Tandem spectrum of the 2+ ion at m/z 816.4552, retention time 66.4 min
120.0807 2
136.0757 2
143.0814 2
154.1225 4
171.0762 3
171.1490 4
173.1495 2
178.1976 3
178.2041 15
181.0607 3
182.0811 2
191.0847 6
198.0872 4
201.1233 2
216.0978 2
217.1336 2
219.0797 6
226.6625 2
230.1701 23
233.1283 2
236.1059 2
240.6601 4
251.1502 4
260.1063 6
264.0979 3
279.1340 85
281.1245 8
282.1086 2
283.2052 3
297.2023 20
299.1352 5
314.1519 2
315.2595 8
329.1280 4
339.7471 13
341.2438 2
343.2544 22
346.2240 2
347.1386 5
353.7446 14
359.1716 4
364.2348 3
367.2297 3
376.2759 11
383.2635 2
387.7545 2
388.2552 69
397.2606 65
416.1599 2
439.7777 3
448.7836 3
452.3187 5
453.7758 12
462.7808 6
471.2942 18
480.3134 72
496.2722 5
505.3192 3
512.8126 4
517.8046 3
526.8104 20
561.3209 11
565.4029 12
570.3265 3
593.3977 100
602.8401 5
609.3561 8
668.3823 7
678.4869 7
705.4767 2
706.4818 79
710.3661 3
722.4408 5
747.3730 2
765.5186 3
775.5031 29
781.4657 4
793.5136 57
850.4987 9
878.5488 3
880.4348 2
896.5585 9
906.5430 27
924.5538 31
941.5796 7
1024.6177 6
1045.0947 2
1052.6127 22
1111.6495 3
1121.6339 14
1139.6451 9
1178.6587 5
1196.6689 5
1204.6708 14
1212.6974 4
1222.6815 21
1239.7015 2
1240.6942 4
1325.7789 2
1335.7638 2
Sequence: [+229.1629]-IHLISMQSTIPY (confident)
PTMs: a TMT 6/10/11-plex tag on the N-terminus
Matched intensity: 66%
Cleavages seen: 11 of 11
Protein match: Fibrinogen gamma chain (Fgg, Q8VCM7)
Organism: Mus musculus
Neutral mass: 1630.896 Da
Peak assignments: 136.0757 Imm-Y | 182.0811 y1 | 191.0847 internal-SM-CO | 198.0872 internal-QS-H2O | 201.1233 internal-IS | 216.0978 internal-QS | 219.0797 internal-SM | 230.1701 intact tag | 251.1502 internal-HL | 260.1063 internal-MQ | 279.1340 y2 | 315.2595 a1 | 329.1280 internal-SMQ-H2O | 343.2544 b1 | 347.1386 internal-SMQ | 364.2348 internal-HLI | 452.3187 a2 | 453.7758 b6-H2O++ | 462.7808 b6++ | 480.3134 b2 | 517.8046 b7-H2O++ | 526.8104 b7++ | 561.3209 b8-H2O++ | 565.4029 a3 | 570.3265 b8++ | 593.3977 b3 | 668.3823 b10-H2O++ | 678.4869 a4 | 706.4818 b4 | 765.5186 a5 | 775.5031 b5-H2O | 793.5136 b5 | 896.5585 a6 | 906.5430 b6-H2O | 924.5538 b6 | 1024.6177 a7 | 1052.6127 b7 | 1111.6495 a8 | 1121.6339 b8-H2O | 1139.6451 b8 | 1212.6974 a9 | 1222.6815 b9-H2O | 1240.6942 b9 | 1335.7638 b10-H2O

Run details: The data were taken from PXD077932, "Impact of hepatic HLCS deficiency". The biological source of the sample is Mus musculus. Proteolytic enzyme: trypsin. Fragmentation was carried out by HCD, with Orbitrap Fusion Lumos as the instrument.